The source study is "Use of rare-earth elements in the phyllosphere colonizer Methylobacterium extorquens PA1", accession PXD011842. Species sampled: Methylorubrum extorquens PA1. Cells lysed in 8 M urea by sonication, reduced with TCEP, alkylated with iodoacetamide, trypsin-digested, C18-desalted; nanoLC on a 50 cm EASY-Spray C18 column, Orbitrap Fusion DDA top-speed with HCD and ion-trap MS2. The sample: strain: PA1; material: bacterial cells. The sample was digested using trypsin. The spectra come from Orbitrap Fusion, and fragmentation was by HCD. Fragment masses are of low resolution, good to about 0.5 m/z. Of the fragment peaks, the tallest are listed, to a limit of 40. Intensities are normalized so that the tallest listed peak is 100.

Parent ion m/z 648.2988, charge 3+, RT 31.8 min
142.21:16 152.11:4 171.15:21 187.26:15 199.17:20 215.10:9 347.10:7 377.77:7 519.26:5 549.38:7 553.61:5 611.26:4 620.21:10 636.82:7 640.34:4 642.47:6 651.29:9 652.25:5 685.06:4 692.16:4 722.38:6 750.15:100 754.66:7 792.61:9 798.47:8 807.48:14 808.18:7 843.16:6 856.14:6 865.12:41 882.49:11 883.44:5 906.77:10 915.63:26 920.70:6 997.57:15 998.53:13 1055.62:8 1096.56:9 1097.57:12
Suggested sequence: LTDDPEEIDC(cam)RHDSIK (confidence 0.90)
Chemical formula: C79H127N23O32S; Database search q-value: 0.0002; Residues the ladder does not order: L1-T2, P5-E6, E7-D13, S14-K16
Fragment assignments: a2 at 187.26; b2 at 215.10; y3 at 347.10; y10++ at 636.82; parent-H2O+++ at 642.47; y12++ at 750.15; y13++ at 807.48; y14++ at 865.12; y15-H2O++ or y15-NH3++ at 906.77; y15++ or y7 at 915.63